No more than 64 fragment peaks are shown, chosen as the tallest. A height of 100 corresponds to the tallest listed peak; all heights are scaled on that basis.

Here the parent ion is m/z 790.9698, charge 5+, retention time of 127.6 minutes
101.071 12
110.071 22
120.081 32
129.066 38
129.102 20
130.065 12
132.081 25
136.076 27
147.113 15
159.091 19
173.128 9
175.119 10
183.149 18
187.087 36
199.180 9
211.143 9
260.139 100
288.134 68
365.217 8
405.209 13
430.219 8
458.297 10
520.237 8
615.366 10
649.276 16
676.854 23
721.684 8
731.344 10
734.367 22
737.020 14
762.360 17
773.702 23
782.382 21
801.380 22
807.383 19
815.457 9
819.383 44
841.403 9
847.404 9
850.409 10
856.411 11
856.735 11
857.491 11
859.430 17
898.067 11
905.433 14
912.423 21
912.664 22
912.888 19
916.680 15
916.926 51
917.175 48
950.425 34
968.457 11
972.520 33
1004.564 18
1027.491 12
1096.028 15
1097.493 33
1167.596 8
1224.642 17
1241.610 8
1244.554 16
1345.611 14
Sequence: TWPIFTRDEIPGDNNHNLYGHQTFFMGIEDNSGK (0.90)
Modifications: none
Formula: C176H252N48O55S
Calculated mass: 3949.8118 Da
Mass error: +0.2 ppm
Bonds covered: 12 of 33
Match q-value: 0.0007
From protein: Sucrase-isomaltase, intestinal (Sis, F8VQM5)
Position in protein: 247-280
Taxon: Mus musculus
Neutral mass: 3949.813 Da
Stretches of unproven order: T1-W2, P3-I10, P11-Q22, N31-G33
Labelled peaks:
147.11 → y1
405.21 → y4
520.24 → y5
649.28 → y6
762.36 → y7
819.38 → y8
950.43 → y9
1097.49 → y10
1244.55 → y11
1345.61 → y12
898.07 → y24³⁺
288.13 → b2
129.10 → y1-H2O
801.38 → y8-H2O
260.14 → a2
183.15 → int. PI-CO
211.14 → int. PI
615.37 → int. PIFTR
101.07 → immonium Q
110.07 → immonium H
120.08 → immonium F
136.08 → immonium Y
159.09 → immonium W

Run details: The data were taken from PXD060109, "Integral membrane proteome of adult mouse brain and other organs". Biological source: Mus musculus. Sample conditions: genotype: wild type; material: intestine; extract: integral membrane fraction (carbonate-extracted); time: adult. enzyme=trypsin.